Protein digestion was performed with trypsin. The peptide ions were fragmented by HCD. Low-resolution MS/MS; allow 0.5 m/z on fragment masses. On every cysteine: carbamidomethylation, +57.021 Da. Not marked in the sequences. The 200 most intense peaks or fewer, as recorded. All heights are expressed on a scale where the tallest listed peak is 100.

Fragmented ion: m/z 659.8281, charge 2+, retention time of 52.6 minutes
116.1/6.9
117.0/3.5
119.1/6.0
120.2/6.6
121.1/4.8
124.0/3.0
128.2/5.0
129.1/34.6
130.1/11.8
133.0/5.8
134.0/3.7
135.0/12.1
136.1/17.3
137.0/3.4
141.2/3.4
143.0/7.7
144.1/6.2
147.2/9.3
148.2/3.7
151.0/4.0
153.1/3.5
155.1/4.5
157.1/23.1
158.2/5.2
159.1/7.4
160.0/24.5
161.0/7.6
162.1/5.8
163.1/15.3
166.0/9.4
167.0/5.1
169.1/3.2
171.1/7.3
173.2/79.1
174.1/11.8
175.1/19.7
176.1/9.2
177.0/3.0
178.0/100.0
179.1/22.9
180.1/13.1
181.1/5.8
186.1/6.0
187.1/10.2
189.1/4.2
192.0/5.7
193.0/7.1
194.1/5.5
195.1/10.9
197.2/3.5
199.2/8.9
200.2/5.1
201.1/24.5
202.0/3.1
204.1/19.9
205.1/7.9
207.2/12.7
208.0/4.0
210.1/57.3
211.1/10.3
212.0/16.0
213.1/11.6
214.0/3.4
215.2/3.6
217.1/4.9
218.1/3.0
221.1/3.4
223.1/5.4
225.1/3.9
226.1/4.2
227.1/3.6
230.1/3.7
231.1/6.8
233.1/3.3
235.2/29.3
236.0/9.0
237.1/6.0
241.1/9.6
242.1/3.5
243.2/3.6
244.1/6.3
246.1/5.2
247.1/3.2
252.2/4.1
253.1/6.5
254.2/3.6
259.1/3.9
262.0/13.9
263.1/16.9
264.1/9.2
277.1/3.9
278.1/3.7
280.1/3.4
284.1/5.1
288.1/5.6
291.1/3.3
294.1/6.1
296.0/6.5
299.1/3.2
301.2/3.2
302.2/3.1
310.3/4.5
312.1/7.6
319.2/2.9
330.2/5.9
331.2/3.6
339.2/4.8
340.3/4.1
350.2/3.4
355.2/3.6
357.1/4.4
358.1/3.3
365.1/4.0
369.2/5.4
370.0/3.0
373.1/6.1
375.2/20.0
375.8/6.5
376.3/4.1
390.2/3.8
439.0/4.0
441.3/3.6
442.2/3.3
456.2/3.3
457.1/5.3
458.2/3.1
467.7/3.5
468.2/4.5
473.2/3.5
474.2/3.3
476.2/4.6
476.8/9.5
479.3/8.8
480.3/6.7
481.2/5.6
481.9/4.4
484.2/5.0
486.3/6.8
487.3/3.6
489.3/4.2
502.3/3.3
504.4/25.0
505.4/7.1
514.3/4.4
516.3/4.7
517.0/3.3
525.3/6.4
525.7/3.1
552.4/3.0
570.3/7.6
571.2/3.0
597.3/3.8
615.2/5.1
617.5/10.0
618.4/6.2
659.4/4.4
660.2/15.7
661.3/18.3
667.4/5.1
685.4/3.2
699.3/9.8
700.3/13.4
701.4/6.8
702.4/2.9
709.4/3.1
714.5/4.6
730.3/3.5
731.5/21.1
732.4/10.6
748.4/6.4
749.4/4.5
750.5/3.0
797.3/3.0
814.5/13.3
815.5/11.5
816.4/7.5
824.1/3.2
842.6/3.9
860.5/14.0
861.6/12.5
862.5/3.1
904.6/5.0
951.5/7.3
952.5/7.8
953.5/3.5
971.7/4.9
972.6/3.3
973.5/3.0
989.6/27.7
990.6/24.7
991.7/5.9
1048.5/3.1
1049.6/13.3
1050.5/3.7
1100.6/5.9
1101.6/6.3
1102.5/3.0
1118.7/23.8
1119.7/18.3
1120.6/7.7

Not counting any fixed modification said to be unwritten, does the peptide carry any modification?
Modifications to report: none.

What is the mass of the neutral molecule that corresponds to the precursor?
1317.642 Da, the result of (m/z minus 1.00728) times 2.

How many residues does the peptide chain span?
The peptide has 11 residues.

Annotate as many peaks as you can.
y1 +R 175.1, y3 +SL 375.2, y4 +E 504.4, y5 +I 617.5, y6 +N 731.5, y7 +E 860.5, y8 +E 989.6, y9 +E 1118.7, b2 +SL 201.1, b3 +E 330.2, y1-18 157.1, b4-18 441.3, b5-18 570.3, a2 173.2, y4 isotope 505.4, b5-18 isotope 571.2, y6 isotope 732.4, y9 isotope 1119.7

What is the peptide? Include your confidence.
SLEEENIESLR - 0.99

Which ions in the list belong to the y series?
y1, y3, y4, y5, y6, y7, y8 and y9.

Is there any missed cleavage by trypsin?
No missed cleavages.

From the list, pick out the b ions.
b2 and b3.